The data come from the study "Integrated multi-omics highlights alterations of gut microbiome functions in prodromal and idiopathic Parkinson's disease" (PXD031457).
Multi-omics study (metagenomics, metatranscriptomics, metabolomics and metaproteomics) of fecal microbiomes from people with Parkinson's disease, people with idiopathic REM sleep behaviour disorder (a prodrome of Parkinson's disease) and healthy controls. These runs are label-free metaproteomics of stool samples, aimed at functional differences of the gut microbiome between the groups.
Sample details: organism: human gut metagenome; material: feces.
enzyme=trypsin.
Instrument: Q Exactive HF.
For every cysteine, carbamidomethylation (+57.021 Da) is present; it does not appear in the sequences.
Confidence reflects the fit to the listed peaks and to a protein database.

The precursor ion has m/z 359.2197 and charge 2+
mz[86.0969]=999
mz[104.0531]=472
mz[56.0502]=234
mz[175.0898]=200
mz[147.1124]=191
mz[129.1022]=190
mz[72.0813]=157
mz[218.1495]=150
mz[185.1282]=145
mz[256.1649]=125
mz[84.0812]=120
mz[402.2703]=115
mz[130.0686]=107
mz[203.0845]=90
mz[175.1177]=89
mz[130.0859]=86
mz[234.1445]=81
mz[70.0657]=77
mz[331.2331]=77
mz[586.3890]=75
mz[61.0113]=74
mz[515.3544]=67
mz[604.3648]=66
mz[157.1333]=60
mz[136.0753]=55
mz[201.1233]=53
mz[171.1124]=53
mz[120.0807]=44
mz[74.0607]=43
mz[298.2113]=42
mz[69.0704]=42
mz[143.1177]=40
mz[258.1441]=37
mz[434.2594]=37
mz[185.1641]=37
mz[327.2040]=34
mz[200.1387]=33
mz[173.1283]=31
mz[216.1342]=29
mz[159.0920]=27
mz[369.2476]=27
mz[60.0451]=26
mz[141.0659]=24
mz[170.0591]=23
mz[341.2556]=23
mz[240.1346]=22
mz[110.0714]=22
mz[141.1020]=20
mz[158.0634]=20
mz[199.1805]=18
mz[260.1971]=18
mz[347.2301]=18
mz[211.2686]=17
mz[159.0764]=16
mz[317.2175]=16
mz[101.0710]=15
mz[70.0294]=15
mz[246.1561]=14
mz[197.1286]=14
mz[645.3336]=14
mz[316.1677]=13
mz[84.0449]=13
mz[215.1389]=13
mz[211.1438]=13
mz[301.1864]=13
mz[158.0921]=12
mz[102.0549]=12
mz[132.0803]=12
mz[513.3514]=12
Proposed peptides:
1. MAIALAK | 99%
Modifications: none; Calculated monoisotopic mass: 716.4255 Da; Precursor mass error: -0.9 ppm; Explained intensity: 64%; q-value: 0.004; Precursor neutral mass: 716.425 Da; Residues whose order the peaks leave open: none
Peak assignments: 84.0812 is immonium K-NH3, 86.0969 is immonium L/I, 104.0531 is immonium M, 129.1022 is y1-H2O, 130.0859 is y1-NH3, 147.1124 is y1, 157.1333 is int. AI-CO, 175.0898 is a2, 185.1282 is int. AI, 200.1387 is y2-H2O, 201.1233 is y2-NH3, 203.0845 is b2, 218.1495 is y2, 256.1649 is int. AIA, 298.2113 is int. IAL, 316.1677 is b3, 331.2331 is y3, 369.2476 is int. AIAL, 402.2703 is y4, 515.3544 is y5, 586.3890 is y6